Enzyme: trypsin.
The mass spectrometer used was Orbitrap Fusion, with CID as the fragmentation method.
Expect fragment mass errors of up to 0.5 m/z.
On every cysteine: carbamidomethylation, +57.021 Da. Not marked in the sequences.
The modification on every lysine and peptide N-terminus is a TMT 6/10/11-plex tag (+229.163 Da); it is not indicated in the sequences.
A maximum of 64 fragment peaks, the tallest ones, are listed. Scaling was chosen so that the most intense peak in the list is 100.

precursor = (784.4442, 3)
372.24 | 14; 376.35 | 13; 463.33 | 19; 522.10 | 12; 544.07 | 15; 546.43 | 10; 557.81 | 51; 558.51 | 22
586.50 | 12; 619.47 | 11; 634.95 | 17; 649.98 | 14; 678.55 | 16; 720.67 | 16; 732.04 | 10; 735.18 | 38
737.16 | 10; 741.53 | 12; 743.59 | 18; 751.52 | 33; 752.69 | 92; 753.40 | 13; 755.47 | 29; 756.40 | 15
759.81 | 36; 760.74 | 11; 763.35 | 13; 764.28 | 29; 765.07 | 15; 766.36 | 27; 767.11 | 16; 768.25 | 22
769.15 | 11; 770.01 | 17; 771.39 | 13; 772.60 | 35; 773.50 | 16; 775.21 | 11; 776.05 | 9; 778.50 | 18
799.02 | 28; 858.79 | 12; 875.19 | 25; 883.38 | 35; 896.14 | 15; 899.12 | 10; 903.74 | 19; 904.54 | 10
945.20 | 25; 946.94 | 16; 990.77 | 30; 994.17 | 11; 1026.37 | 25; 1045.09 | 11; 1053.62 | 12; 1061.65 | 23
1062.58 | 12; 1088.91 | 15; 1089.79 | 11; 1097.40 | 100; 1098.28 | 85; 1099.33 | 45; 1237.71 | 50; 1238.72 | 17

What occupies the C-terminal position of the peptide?
The residue is lysine (K).

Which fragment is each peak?
| m/z | ion |
|---|---|
| 376.35 | y1 |
| 463.33 | y2 |
| 755.47 | y4 |
| 883.38 | y5 |
| 1053.62 | y7 |
| 1237.71 | y9 |
| 619.47 | y9²⁺ |
| 875.19 | y12²⁺ |
| 903.74 | y13²⁺ |
| 946.94 | y14²⁺ |
| 990.77 | y15²⁺ |
| 1026.37 | y16²⁺ |
| 372.24 | b2 |
| 546.43 | b4 |
| 557.81 | b8²⁺ |
| 649.98 | b10²⁺ |
| 678.55 | b11²⁺ |
| 735.18 | b12²⁺ |
| 799.02 | b13²⁺ |
| 945.20 | b15²⁺ |
| 756.40 | y4 isotope |
| 1238.72 | y9 isotope |

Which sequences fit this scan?
AASSGPGKPSGLQYESK
Certainty: 0.99
Competing matches: none found

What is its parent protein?
BRD4-interacting chromatin-remodeling complex-associated protein (BICRA, Q9NZM4), residues 1050 to 1066.